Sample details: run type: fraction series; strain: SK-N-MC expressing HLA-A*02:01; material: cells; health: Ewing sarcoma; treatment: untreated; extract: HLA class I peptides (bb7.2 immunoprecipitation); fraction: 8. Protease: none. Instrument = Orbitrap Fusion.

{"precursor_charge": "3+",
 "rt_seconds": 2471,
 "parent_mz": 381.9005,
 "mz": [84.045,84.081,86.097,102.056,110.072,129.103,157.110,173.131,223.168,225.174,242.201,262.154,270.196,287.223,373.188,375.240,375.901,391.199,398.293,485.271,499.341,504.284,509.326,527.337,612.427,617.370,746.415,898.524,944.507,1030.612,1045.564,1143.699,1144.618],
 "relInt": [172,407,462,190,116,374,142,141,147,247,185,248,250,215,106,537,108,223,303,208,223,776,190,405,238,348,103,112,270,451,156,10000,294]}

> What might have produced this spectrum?
RLKELESRL
Confidence in the match: 99%

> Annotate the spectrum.
mz,ion
375.24,y3
504.28,y4
617.37,y5
746.42,y6
270.20,b2
398.29,b3
527.34,b4
509.33,b4-H2O
242.20,a2
499.34,a4
375.90,p-H2O³⁺
1143.70,p
84.05,imm. E-H2O
84.08,imm. K-NH3
86.10,imm. L/I
102.06,imm. E

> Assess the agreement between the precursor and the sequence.
The error is +2.2 ppm relative to the theoretical m/z of 381.8997.

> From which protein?
rRNA N(6)-adenosine-methyltransferase METTL5 (METTL5, Q9NRN9), residues 5 to 13.

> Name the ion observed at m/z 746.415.
m/z 746.415 represents y6, namely the last 6 residues (ELESRL), charge 1+.

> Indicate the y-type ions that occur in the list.
y3, y4, y5 and y6.